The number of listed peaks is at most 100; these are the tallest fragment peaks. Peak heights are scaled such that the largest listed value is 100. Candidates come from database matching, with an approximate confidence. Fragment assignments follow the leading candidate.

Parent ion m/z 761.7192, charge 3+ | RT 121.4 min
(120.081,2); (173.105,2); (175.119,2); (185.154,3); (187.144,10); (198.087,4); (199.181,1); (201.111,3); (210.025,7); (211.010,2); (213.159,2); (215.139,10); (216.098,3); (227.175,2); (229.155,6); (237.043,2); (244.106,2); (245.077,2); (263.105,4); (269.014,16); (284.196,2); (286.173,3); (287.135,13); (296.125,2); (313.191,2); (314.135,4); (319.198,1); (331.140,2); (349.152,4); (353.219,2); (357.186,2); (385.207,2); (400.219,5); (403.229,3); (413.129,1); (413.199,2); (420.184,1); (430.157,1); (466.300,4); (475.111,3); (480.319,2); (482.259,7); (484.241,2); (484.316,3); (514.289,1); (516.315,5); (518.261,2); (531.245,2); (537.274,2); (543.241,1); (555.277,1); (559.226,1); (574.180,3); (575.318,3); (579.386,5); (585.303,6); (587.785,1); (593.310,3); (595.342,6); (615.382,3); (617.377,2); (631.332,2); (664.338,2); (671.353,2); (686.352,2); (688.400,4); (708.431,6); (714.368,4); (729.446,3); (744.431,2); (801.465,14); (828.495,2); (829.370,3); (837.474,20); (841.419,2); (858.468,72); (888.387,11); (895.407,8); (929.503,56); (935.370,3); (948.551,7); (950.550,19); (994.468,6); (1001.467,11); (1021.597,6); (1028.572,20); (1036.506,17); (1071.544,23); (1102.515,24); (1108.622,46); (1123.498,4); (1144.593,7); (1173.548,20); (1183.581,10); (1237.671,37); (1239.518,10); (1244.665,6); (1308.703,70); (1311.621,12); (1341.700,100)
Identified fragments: 175.119 (y1), 403.229 (y3), 516.315 (y4), 615.382 (y5), 744.431 (y6), 858.468 (y8), 929.503 (y9), 1028.572 (y10), 1341.700 (y13), 671.353 (y13^2), 216.098 (b2), 287.135 (b3), 400.219 (b4), 585.303 (b6), 829.370 (b8), 841.419 (y16-17^2), 198.087 (b2-18), 296.125 (PTD-18 internal), 314.135 (PTD internal), 413.199 (PTDV internal), 430.157 (NADE internal), 484.241 (PTDVA internal)
Sequences that fit:
#1 (carb)-TAAINADELPTDVAGGEVLLDR, strong
Elemental formula: C96H159N27O37; Calculated mass: 2282.1390 Da; Error: -1.4 ppm; Intensity explained: 36%; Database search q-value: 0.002; Residues whose order the peaks leave open: T1-A2, N5-A6, D7-E8, P10-D12, L20-D21

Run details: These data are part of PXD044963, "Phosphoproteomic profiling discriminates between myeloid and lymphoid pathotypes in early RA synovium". The sample was taken from Homo sapiens. Experimental condition: material: synovial tissue biopsy; clinical group: rheumatoid arthritis, lymphoid pathotype; treatment: none (treatment-naive); extract: total proteome. Digestion enzyme: trypsin. Acquisition was done on Q Exactive.